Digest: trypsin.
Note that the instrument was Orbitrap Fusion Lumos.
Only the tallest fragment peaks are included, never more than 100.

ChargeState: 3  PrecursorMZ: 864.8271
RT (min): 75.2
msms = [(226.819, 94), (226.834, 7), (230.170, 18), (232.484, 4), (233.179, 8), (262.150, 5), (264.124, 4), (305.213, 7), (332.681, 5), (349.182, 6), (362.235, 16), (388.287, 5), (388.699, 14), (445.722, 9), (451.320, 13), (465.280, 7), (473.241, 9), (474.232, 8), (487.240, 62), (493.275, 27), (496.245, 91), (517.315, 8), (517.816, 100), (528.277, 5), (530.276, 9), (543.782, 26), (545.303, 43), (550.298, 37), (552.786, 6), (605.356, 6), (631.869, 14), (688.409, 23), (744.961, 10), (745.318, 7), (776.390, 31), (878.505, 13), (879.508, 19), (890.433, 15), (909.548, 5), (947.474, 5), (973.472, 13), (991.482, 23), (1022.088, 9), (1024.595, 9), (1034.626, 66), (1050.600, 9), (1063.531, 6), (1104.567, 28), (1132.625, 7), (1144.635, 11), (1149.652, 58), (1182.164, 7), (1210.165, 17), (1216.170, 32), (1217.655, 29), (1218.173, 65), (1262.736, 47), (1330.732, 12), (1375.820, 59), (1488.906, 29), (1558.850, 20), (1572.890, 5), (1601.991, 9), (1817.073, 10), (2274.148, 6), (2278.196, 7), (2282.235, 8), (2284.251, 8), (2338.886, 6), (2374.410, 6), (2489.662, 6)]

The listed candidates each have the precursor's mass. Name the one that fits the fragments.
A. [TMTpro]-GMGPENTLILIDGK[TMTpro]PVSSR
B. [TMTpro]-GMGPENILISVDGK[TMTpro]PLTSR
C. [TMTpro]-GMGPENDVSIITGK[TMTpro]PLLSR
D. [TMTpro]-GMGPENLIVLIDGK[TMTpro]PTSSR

Best fit: A

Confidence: 0.99
Annotation: 262.15: y2; 349.18: y3; 545.30: y5; 1034.63: y7; 517.82: y7²⁺; 1149.65: y8; 1262.74: y9; 631.87: y9²⁺; 1375.82: y10; 688.41: y10²⁺; 1488.91: y11; 744.96: y11²⁺; 1601.99: y12; 1817.07: y14; 1022.09: y16²⁺; 1050.60: y17²⁺; 362.24: b1; 493.28: b2; 550.30: b3; 776.39: b5; 890.43: b6; 991.48: b7; 1104.57: b8; 1217.66: b9; 1330.73: b10; 1558.85: b12; 1024.60: b14²⁺; 528.28: y5-NH3; 1132.63: y8-NH3; 973.47: b7-H2O; 465.28: a2; 605.36: int DGK[TMTpro]; 305.21: whole tag